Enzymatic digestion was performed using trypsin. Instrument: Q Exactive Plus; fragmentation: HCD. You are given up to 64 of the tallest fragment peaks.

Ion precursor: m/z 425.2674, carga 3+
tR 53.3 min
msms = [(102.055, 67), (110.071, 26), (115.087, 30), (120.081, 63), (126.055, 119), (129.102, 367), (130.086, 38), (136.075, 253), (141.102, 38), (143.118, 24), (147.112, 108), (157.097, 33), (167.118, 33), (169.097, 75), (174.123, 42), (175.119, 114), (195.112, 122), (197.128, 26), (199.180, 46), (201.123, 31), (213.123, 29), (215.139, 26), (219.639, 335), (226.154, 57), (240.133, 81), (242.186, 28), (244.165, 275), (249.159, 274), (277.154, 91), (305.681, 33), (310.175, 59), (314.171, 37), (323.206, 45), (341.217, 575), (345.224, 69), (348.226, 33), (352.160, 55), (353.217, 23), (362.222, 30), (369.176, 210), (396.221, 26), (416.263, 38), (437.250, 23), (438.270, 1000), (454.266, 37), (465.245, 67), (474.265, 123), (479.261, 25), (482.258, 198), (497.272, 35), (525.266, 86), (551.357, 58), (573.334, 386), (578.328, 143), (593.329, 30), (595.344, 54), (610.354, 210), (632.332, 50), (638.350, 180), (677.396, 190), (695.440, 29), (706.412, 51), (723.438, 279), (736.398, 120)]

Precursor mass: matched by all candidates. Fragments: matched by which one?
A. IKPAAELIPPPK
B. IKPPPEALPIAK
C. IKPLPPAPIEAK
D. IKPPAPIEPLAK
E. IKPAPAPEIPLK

The peptide is IKPAAELIPPPK (A).

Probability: 0.99
Ions assigned: 102.055 = immonium E | 129.102 = y1-H2O+ | 130.086 = y1-NH3+ | 141.102 = internal PA-CO | 147.112 = y1+ | 167.118 = internal PP-CO | 169.097 = internal PA | 195.112 = internal PP | 197.128 = b4-NH3++ | 219.639 = y4++ | 226.154 = y2-H2O+ | 240.133 = internal PAA | 242.186 = b2+ | 244.165 = y2+ | 305.681 = b6++ | 314.171 = internal AEL | 323.206 = y3-H2O+ | 341.217 = y3+ | 353.217 = b7-H2O++ | 362.222 = b7++ | 369.176 = internal PAAE | 438.270 = y4+ | 482.258 = internal PAAEL | 551.357 = y5+ | 593.329 = b6-NH3+ | 595.344 = internal PAAELI | 610.354 = b6+ | 695.440 = a7+ | 706.412 = b7-NH3+ | 723.438 = b7+